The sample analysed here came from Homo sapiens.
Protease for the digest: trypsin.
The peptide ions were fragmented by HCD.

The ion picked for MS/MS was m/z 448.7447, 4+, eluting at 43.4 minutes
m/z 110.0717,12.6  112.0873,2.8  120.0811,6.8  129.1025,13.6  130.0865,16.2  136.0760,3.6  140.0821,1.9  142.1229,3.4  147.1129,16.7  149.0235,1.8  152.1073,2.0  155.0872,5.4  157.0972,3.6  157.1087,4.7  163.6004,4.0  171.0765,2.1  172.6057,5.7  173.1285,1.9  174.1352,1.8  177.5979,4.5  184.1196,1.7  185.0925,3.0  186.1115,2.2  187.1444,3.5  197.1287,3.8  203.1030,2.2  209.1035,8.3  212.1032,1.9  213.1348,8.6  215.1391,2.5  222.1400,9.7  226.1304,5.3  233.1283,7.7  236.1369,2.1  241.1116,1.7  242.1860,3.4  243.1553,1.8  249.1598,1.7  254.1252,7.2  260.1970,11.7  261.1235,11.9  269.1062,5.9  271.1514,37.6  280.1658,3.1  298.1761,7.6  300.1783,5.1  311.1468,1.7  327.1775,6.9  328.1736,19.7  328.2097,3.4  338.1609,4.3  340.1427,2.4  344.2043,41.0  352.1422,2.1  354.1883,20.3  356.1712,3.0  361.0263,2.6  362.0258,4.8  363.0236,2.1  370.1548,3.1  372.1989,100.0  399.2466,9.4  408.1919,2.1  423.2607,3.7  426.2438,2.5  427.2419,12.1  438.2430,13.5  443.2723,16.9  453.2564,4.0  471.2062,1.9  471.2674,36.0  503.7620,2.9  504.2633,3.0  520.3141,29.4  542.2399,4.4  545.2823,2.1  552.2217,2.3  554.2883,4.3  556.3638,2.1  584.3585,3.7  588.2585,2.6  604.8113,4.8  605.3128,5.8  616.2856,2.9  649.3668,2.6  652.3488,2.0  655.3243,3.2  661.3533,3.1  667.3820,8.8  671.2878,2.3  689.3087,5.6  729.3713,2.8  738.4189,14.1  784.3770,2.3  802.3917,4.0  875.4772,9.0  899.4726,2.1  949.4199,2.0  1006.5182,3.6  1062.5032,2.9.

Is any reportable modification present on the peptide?
No modification to report.

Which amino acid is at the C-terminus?
K, lysine.

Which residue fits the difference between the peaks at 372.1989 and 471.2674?
Gap 99.0685: valine (V), residue mass 99.0684.

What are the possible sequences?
{"RNTVLTTMHAFPYIK": "very strong"}

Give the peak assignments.
y1 +K 147.1129, y2 +I 260.1970, y3 +Y 423.2607, y4 +P 520.3141, y5 +F 667.3820, y6 +A 738.4189, y7 +H 875.4772, y7²⁺ 438.2430, y8 +M 1006.5182, y8²⁺ 503.7620, y9²⁺ +T 554.2883, y10²⁺ +T 604.8113, y11²⁺ +L 661.3533, b2 +RN 271.1514, b3 +T 372.1989, b4 +V 471.2674, b4²⁺ 236.1369, y1-H2O 129.1025, y1-NH3 130.0865, y2-H2O 242.1860, y9-H2O²⁺ 545.2823, y11-H2O²⁺ 652.3488, b2-NH3 254.1252, b3-H2O 354.1883, b3-H2O²⁺ 177.5979, b4-H2O 453.2564, b8-H2O 899.4726, a2 243.1553, a3 344.2043, a4 443.2723, TT-H2O internal 185.0925, LT-CO internal 187.1444, LT-H2O internal 197.1287, TT internal 203.1030, HA internal 209.1035, LT internal 215.1391, PY-CO internal 233.1283, MH-CO internal 241.1116, PY internal 261.1235, MH internal 269.1062, MHA internal 340.1427, TMH-H2O internal 352.1422, HAF internal 356.1712, TMH internal 370.1548, FPY internal 408.1919, Imm-H 110.0717, Imm-R-NH3 112.0873, Imm-F 120.0811, Imm-Y 136.0760, y8²⁺ isotope 504.2633, y10²⁺ isotope 605.3128

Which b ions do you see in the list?
b2, b3 and b4.

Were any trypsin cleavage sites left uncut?
Count: 1. Location: after R1.

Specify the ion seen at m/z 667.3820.
mz=667.3820; ion=y5; description=the last 5 residues (FPYIK), charge 1+